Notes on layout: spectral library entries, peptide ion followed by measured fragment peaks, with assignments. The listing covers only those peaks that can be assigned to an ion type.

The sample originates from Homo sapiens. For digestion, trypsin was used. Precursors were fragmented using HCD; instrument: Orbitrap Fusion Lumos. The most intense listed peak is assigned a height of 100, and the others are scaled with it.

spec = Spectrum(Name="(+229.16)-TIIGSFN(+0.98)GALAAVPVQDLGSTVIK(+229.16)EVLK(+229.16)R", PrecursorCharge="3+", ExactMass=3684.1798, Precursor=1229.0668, msms=[(1564.896, 14, "y(26)++"), (1445.825, 26, "b(13)+"), (1419.358, 17, "y(23)++"), (1361.830, 59, "y(22)++"), (1346.739, 26, "b(12)+"), (1343.902, 10, "y(7)+"), (1297.783, 11, "y(20)++"), (1275.719, 17, "b(11)+"), (1241.271, 11, "y(19)++"), (1223.060, 21, "p-H2O+++"), (1205.752, 13, "y(18)++"), (1170.227, 27, "y(17)++"), (1120.688, 100, "y(16)++"), (1091.591, 33, "b(9)+"), (963.532, 59, "b(7)+"), (958.606, 12, "y(13)++"), (901.087, 73, "y(12)++"), (848.506, 23, "b(6)+"), (844.546, 11, "y(11)++"), (701.439, 27, "b(5)+"), (614.407, 22, "b(4)+"), (557.386, 39, "b(3)+"), (444.302, 32, "b(2)+"), (331.219, 29, "b(1)+"), (230.170, 31, "whole tag"), (175.118, 17, "y(1)+"), (120.081, 7, "Imm-F")])
ID confidence: firm

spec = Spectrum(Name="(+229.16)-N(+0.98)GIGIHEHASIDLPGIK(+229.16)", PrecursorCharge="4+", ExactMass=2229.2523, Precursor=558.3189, msms=[(951.508, 16, "b(7)+"), (822.467, 11, "b(6)+"), (794.424, 10, "b(13)++"), (737.878, 100, "b(12)++"), (728.873, 11, "b(12)-H2O++"), (685.408, 13, "b(5)+"), (680.362, 5, "b(11)++"), (671.359, 8, "b(11)-H2O++"), (643.432, 54, "y(4)+"), (623.823, 23, "b(10)++"), (614.819, 24, "b(10)-H2O++"), (580.307, 30, "b(9)++"), (572.326, 8, "b(4)+"), (546.382, 69, "y(3)+"), (544.788, 33, "b(8)++"), (535.781, 4, "b(8)-H2O++"), (515.304, 4, "b(3)+"), (492.255, 19, "b(12)+++"), (489.360, 25, "y(2)+"), (476.259, 13, "b(7)++"), (416.219, 4, "b(10)+++"), (411.739, 5, "b(6)++"), (376.276, 56, "y(1)+"), (345.198, 21, "b(1)+"), (322.221, 51, "y(4)++"), (230.170, 28, "whole tag"), (209.103, 4, "internal HA"), (155.081, 12, "internal PG"), (110.071, 11, "Imm-H")])
ID confidence: firm

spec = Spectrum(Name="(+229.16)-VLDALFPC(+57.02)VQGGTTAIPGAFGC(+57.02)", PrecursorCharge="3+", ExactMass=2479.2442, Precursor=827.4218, msms=[(888.539, 100, "b(6)+"), (860.548, 14, "a(6)+"), (741.470, 75, "b(5)+"), (713.475, 6, "a(5)+"), (628.387, 49, "b(4)+"), (608.250, 50, "y(6)+"), (557.348, 30, "b(3)+"), (485.216, 15, "internal PC(+57.02)VQ"), (430.208, 6, "internal PGAFG"), (383.139, 13, "y(3)+"), (373.186, 9, "internal PGAF"), (357.159, 10, "internal PC(+57.02)V"), (329.239, 10, "b(1)+"), (258.091, 18, "internal PC(+57.02)"), (236.070, 33, "y(2)+"), (230.170, 14, "whole tag"), (230.096, 9, "internal PC(+57.02)-CO"), (226.118, 33, "internal PGA"), (179.048, 30, "y(1)+"), (155.081, 16, "internal PG"), (133.043, 5, "Imm-C(cam)"), (120.080, 23, "Imm-F")])
ID confidence: firm

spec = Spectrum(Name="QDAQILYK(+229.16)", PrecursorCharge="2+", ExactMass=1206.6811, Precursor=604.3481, msms=[(1079.622, 4, "y(7)+"), (964.602, 10, "y(6)+"), (893.565, 10, "y(5)+"), (876.538, 8, "y(5)-NH3+"), (832.420, 3, "b(7)+"), (765.508, 41, "y(4)+"), (652.424, 100, "y(3)+"), (595.346, 8, "p-H2O++"), (539.340, 93, "y(2)+"), (538.264, 4, "b(5)-H2O+"), (443.189, 11, "b(4)+"), (428.214, 3, "internal DAQI"), (426.163, 17, "b(4)-NH3+"), (425.179, 22, "b(4)-H2O+"), (376.277, 54, "y(1)+"), (315.130, 39, "b(3)+"), (313.189, 4, "internal AQI"), (298.104, 17, "b(3)-NH3+"), (297.120, 20, "b(3)-H2O+"), (244.093, 18, "b(2)+"), (242.151, 4, "internal QI"), (230.170, 31, "whole tag"), (227.066, 11, "b(2)-NH3+"), (226.082, 15, "b(2)-H2O+"), (216.098, 4, "a(2)+"), (214.155, 3, "internal QI-CO"), (200.103, 18, "internal AQ")])
ID confidence: firm

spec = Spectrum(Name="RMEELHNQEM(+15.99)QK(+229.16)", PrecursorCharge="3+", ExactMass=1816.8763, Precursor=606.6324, msms=[(910.422, 12, "b(7)+"), (908.461, 11, "y(5)+"), (844.474, 17, "y(5)-CH4SO+"), (796.383, 46, "b(6)+"), (780.403, 16, "y(4)+"), (768.386, 21, "a(6)+"), (716.413, 33, "y(4)-CH4SO+"), (659.318, 100, "b(5)+"), (587.372, 44, "y(3)-CH4SO+"), (584.262, 18, "b(9)++"), (575.743, 10, "b(9)-NH3++"), (546.234, 54, "b(4)+"), (519.744, 28, "b(8)++"), (518.239, 13, "a(4)+"), (511.230, 10, "b(8)-NH3++"), (504.333, 37, "y(2)+"), (487.307, 18, "y(2)-NH3+"), (455.714, 66, "b(7)++"), (398.692, 40, "b(6)++"), (376.275, 48, "y(1)+"), (230.170, 85, "whole tag"), (110.071, 66, "Imm-H")])
ID confidence: firm

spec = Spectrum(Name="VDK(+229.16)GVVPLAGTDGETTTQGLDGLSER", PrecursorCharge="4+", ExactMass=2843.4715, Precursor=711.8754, msms=[(1277.626, 7, "y(12)+"), (1176.589, 11, "y(11)+"), (1108.685, 8, "b(9)+"), (1075.536, 24, "y(10)+"), (1037.658, 10, "b(8)+"), (974.492, 32, "y(9)+"), (957.464, 20, "y(9)-NH3+"), (956.484, 7, "y(9)-H2O+"), (846.432, 100, "y(8)+"), (827.519, 100, "b(6)+"), (799.521, 16, "a(6)+"), (789.411, 21, "y(7)+"), (728.451, 96, "b(5)+"), (700.455, 32, "a(5)+"), (676.327, 53, "y(6)+"), (629.383, 46, "b(4)+"), (613.426, 12, "internal K(+229.16)GVV"), (601.385, 8, "a(4)+"), (572.364, 7, "b(3)+"), (561.300, 88, "y(5)+"), (555.278, 12, "internal PLAGTD"), (530.314, 13, "internal DK(+229.16)G"), (514.356, 16, "internal K(+229.16)GV"), (478.743, 6, "y(9)-H2O++"), (473.293, 8, "internal DK(+229.16)"), (391.195, 24, "y(3)+"), (374.169, 8, "y(3)-NH3+"), (364.729, 10, "b(5)++"), (345.141, 5, "internal AGTD"), (343.161, 5, "internal GLDG"), (339.201, 5, "internal PLAG"), (286.140, 9, "internal GLD"), (282.181, 13, "internal PLA"), (230.170, 16, "whole tag"), (230.114, 7, "internal TQ"), (217.083, 7, "internal TD"), (211.144, 22, "internal PL"), (183.149, 37, "internal PL-CO"), (175.119, 21, "y(1)+")])
ID confidence: firm